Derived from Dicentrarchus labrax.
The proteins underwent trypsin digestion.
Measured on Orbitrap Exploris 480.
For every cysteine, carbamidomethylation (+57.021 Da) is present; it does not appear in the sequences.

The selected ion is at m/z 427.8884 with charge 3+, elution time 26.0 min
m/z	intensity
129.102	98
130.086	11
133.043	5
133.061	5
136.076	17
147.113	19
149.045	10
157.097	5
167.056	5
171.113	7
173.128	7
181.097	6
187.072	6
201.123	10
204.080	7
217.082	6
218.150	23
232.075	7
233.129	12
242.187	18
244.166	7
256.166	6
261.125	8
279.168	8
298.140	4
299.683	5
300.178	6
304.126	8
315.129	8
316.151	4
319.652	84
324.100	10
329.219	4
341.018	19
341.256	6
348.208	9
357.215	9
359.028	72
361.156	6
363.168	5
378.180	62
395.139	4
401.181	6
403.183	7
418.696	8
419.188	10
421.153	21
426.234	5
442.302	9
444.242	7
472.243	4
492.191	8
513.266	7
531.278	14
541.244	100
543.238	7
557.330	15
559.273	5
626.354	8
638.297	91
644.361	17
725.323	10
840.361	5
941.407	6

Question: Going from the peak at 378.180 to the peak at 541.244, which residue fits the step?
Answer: For a gap of 163.064, the match is tyrosine (Y), with residue mass 163.063.

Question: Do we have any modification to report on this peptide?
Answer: The answer is no.

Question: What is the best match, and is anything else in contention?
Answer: LKVTDSPYCAK 0.99

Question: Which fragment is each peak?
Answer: 541.24 is y4, 129.10 is y1-18, 638.30 is y5, 319.65 is y5^2, 378.18 is y3, 218.15 is y2, 421.15 is PYC internal, 147.11 is y1, 242.19 is b2, 136.08 is immonium Y, 644.36 is b6, 557.33 is b5, 233.13 is PY-28 internal, 130.09 is y1-17, 725.32 is y6, 324.10 is YC internal, 201.12 is y2-17, 442.30 is b4, 261.13 is PY internal, 279.17 is b5^2, 492.19 is PYCA internal, 626.35 is b6-18, 232.08 is CA internal, 444.24 is KVTD internal, 204.08 is CA-28 internal, 403.18 is VTDS internal, 341.26 is b3, 217.08 is TD internal, 361.16 is y3-17, 941.41 is y8, 559.27 is b10-18^2, 133.04 is immonium C(cam), 363.17 is y6^2, 840.36 is y7, 395.14 is YCA internal, 316.15 is VTD internal, 329.22 is KVT internal, 298.14 is VTD-18 internal

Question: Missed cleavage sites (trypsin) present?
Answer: 1 left uncut: after K2.